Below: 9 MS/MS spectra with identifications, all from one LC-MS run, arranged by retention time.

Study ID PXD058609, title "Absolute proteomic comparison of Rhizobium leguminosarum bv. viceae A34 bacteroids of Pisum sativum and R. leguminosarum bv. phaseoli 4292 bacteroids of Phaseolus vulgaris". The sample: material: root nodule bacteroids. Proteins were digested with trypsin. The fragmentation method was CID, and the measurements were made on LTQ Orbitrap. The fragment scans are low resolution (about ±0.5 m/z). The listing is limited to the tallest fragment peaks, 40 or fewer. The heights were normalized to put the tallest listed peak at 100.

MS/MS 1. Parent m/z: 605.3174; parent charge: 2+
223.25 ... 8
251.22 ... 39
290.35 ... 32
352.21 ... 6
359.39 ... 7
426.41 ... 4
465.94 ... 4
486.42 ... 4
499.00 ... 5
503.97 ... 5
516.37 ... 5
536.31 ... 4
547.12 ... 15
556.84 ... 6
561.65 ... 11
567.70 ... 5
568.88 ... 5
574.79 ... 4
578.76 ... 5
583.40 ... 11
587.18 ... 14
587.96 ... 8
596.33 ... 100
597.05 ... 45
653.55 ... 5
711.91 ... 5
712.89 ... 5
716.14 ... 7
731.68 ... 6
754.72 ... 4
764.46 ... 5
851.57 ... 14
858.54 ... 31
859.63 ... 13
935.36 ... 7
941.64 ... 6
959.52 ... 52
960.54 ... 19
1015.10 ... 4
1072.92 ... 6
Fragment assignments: y9 at 858.54, y10 at 959.52, b2 at 251.22, b3 at 352.21, y5-H2O at 486.42, y10-H2O at 941.64, a2 at 223.25, p-H2O++ at 596.33, y9 13C at 859.63, y10 13C at 960.54
Proposed peptide: HLTPGEAATANK, probability 90%
Precursor error: +4.4 ppm; Intensity explained: 51%; Bonds covered: 2 of 11; Protein match: 4-deoxy-L-threo-5-hexosulose-uronate ketol-isomerase (kduI, A0A8G2IW31); Measured neutral mass: 1208.620 Da

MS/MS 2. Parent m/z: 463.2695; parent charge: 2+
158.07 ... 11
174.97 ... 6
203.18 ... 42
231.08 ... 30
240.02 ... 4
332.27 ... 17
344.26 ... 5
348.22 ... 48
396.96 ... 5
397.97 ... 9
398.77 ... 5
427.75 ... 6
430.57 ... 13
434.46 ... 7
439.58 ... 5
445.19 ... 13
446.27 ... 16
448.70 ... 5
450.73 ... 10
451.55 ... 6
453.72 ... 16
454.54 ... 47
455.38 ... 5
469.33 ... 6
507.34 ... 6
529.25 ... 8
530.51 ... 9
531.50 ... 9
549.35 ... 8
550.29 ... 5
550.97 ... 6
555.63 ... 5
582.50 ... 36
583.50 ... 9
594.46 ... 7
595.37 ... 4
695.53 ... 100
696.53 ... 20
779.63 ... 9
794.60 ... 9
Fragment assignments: y3 at 332.27, y4 at 469.33, y5 at 582.50, y6 at 695.53, y6++ at 348.22, y7 at 794.60, y7++ at 397.97, b2 at 231.08, b3 at 344.26, b5 at 594.46, b7 at 779.63, a2 at 203.18, p-H2O++ at 454.54, y5 13C at 583.50, y6 13C at 696.53
Proposed peptide: MVIIHGQK, probability 99%
Precursor error: +3.2 ppm; Intensity explained: 67%; Bonds covered: 6 of 7; Protein match: Substrate-binding domain-containing protein (E0H31_02795, A0A4R0BAI5); Measured neutral mass: 924.524 Da

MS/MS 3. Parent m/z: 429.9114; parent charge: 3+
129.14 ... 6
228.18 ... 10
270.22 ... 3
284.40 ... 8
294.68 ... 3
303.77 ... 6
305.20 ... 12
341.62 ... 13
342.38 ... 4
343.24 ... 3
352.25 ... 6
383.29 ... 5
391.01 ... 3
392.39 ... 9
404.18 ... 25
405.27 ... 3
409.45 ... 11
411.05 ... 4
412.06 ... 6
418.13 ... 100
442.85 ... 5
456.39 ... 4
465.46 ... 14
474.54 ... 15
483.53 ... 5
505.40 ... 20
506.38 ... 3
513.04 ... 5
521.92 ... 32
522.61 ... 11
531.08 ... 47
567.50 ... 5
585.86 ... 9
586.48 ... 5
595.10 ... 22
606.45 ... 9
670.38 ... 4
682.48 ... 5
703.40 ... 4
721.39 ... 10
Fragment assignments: y3 at 305.20, y4 at 404.18, y5 at 505.40, y6 at 606.45, y6++ at 303.77, y7 at 721.39, y9++ at 474.54, y10++ at 531.08, y11++ at 595.10, b2 at 228.18, b5 at 567.50, b5++ at 284.40, b6 at 682.48, b7++ at 392.39, b8++ at 442.85, y1-H2O at 129.14, y9-H2O++ at 465.46, y10-H2O++ at 521.92, y11-H2O++ at 585.86, b6++ or b3 at 341.62, y4 13C at 405.27, y5 13C at 506.38
Proposed peptide: VKIPEDTTVSAK, probability 99%
Precursor error: +3.2 ppm; Intensity explained: 61%; Bonds covered: 8 of 11; Measured neutral mass: 1286.712 Da

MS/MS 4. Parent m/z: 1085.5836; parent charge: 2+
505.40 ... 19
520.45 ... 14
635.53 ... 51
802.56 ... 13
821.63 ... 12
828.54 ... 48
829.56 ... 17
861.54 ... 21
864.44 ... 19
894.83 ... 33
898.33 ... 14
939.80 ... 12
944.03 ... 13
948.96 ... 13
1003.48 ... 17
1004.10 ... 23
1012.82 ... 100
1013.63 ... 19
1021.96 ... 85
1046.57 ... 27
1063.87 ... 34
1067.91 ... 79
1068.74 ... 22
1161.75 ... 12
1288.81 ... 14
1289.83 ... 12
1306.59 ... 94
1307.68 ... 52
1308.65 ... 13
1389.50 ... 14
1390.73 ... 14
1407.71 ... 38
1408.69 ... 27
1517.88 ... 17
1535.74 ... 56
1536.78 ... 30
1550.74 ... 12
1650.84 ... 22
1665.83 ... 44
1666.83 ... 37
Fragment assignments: y4 at 505.40, y8 at 861.54, y10 at 1046.57, y12 at 1306.59, y13 at 1407.71, y14 at 1535.74, y15 at 1650.84, y16++ at 894.83, y17++ at 944.03, b5 at 520.45, b6 at 635.53, b8 at 864.44, b15 at 1550.74, b16 at 1665.83, b19++ at 1012.82, y13-NH3 at 1390.73, y14-H2O at 1517.88, y12 13C at 1307.68, y13 13C at 1408.69, y14 13C at 1536.78, b16 13C at 1666.83
Proposed peptide: IAVVHDKTPYGQGLADETKK, probability 99%
Precursor error: +4.5 ppm; Intensity explained: 61%; Bonds covered: 11 of 19; Measured neutral mass: 2169.153 Da

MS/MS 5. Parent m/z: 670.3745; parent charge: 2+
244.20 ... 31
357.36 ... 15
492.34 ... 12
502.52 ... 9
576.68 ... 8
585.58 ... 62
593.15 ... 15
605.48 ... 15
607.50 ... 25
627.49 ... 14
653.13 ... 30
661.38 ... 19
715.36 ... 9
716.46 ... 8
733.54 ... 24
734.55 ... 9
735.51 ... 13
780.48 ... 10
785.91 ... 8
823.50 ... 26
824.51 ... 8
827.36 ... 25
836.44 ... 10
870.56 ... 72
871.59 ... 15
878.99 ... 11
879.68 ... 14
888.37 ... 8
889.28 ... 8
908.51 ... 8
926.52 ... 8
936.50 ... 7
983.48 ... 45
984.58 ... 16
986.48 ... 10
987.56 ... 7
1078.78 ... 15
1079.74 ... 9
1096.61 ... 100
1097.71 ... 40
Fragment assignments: y2 at 244.20, y5 at 605.48, y6 at 733.54, y7 at 870.56, y10++ at 585.58, b6 at 607.50, b7 at 735.51, b8 at 836.44, b10 at 1096.61, y10-H2O++ at 576.68, b10-H2O at 1078.78, y3 or b4 at 357.36, y8++ or b9++ at 492.34, y8 or b9 at 983.48, p-H2O++ at 661.38, y6 13C at 734.55, y7 13C at 871.59, b10 13C at 1097.71
Proposed peptide: GIGEIHQTFLPK, probability 99%
Precursor error: +3.6 ppm; Intensity explained: 66%; Bonds covered: 6 of 11; Measured neutral mass: 1338.734 Da

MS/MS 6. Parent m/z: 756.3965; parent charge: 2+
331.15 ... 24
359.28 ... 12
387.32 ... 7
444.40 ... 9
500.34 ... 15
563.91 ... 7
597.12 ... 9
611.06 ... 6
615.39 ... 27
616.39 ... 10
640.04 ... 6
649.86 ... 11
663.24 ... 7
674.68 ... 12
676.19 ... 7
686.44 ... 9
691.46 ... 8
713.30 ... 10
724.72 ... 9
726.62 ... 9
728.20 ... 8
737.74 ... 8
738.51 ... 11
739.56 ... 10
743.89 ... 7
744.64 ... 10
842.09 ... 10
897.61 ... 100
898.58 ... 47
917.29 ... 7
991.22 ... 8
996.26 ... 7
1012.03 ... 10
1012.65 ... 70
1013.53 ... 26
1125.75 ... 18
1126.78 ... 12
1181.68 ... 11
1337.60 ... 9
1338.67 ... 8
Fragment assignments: y3 at 331.15, y4 at 444.40, y6 at 686.44, y8 at 897.61, y9 at 1012.65, y10 at 1125.75, b4 at 387.32, b5 at 500.34, b6 at 615.39, b11 at 1181.68, y11-H2O++ at 611.06, a4 at 359.28, b6 13C at 616.39, y8 13C at 898.58, y9 13C at 1013.53, y10 13C at 1126.78
Proposed peptide: ASDILDPNNQIGVR, probability 99%
Precursor error: +3.0 ppm; Intensity explained: 66%; Bonds covered: 6 of 13; Measured neutral mass: 1510.778 Da

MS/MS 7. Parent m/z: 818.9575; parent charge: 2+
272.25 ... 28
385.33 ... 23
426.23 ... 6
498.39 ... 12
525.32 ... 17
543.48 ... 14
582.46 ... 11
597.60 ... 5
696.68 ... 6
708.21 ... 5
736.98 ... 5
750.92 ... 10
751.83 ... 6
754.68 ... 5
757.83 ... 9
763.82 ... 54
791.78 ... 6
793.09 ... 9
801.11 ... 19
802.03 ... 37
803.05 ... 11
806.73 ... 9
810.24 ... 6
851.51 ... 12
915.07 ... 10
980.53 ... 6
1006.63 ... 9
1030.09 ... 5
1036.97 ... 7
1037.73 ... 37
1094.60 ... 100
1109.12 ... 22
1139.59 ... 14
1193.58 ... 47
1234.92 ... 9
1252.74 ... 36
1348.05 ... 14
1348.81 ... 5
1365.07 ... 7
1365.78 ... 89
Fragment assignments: y2 at 272.25, y3 at 385.33, y4 at 498.39, y9 at 1037.73, y10 at 1094.60, y11 at 1193.58, b6 at 543.48, b12 at 1139.59, b13 at 1252.74, b14 at 1365.78, b5-H2O at 426.23, b6-H2O at 525.32, b7-H2O at 582.46, p-H2O++ at 810.24
Proposed peptide: ATSAIVGPNDNVIIPR, probability 90%
Precursor error: +3.7 ppm; Intensity explained: 60%; Bonds covered: 6 of 15; Measured neutral mass: 1635.900 Da

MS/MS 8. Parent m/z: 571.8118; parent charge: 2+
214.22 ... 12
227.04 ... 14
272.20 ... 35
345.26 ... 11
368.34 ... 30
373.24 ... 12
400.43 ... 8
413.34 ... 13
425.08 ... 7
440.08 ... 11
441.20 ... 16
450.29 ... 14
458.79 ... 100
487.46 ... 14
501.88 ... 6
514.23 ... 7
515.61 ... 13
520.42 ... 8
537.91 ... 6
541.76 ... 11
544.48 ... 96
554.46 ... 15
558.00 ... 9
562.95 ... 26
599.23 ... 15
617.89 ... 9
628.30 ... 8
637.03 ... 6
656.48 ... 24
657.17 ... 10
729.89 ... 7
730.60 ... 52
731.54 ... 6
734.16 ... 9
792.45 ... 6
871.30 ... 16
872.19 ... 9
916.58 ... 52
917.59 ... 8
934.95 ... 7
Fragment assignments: y2 at 272.20, y3 at 400.43, y4 at 487.46, y5 at 544.48, y6 at 730.60, y7 at 916.58, y7++ at 458.79, y8++ at 515.61, b2 at 227.04, b3 at 413.34, b4 at 599.23, b5 at 656.48, b7 at 871.30, p-H2O++ at 562.95, y6 13C at 731.54, b7 13C at 872.19, y7 13C at 917.59
Proposed peptide: LLWWGSQPR, probability 99%
Precursor error: +5.1 ppm; Intensity explained: 68%; Bonds covered: 7 of 8; Measured neutral mass: 1141.609 Da

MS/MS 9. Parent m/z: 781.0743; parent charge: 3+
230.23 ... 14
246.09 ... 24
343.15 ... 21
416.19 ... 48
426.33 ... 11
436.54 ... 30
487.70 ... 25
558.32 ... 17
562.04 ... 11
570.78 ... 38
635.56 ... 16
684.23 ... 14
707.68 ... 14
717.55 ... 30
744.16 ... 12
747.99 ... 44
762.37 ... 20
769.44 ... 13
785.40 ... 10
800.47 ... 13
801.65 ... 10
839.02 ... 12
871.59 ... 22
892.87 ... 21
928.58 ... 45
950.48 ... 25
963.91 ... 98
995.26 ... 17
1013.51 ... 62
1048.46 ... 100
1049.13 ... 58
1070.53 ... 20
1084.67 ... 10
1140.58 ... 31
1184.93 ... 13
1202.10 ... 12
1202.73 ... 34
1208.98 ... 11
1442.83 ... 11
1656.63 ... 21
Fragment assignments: y2 at 246.09, y4 at 416.19, y6 at 558.32, y8 at 800.47, y9 at 871.59, y9++ at 436.54, y12 at 1140.58, y12++ at 570.78, b17++ at 892.87, b19++ at 963.91, b20++ at 1013.51, b21++ at 1048.46, b10-H2O at 1070.53, b15-H2O++ at 762.37, y16-H2O++ or b7-NH3 at 769.44
Proposed peptide: WSAIEAQNMGIPATAIEAAVAAR, probability 90%
Precursor error: +4.9 ppm; Intensity explained: 53%; Bonds covered: 7 of 22; Protein match: 6-phosphogluconate dehydrogenase, decarboxylating (gndA, A0A8G2MVN6); Measured neutral mass: 2340.201 Da